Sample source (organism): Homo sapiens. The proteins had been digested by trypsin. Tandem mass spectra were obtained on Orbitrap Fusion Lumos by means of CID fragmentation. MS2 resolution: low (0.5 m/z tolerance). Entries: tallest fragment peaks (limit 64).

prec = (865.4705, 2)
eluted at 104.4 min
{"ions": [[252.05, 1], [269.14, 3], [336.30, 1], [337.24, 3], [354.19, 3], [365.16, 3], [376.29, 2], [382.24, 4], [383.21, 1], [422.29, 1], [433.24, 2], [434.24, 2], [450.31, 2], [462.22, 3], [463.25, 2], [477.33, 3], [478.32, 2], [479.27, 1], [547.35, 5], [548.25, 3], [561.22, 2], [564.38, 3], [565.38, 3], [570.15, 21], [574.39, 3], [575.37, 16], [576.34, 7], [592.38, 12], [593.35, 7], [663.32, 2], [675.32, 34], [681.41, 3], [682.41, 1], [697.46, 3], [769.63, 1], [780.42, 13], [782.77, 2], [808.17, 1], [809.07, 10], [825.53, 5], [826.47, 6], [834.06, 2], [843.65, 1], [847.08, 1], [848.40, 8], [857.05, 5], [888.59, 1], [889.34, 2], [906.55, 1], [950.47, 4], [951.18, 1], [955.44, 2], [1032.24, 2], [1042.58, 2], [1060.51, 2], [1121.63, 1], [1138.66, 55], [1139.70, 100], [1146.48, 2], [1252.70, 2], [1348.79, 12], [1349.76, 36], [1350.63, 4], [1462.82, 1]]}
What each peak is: y1 376.29, y2 477.33, y4 681.41, y6 825.53, y9 1138.66, y9 2+ 570.15, y11 1348.79, y11 2+ 675.32, y13 2+ 780.42, b3 269.14, b4 382.24, b6 592.38, b4-NH3 365.16, b5-NH3 462.22, b6-H2O 574.39, b6-NH3 575.37, a4 354.19, a6 564.38, b4 isotope 383.21, b6-NH3 isotope 576.34, y4 isotope 682.41
Ranked matches:
  NGPLPIPSEGSGFTK[TMT6plex] - very high, 99%
PTMs: a TMT 6/10/11-plex tag on K15; Theoretical neutral mass: 1728.9249 Da; Precursor mass error: +0.9 ppm; Matched intensity: 46%; Bond coverage: 8 of 14; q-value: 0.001; From protein: Proteasome adapter and scaffold protein ECM29 (ECPAS, Q5VYK3); Position in protein: 823-837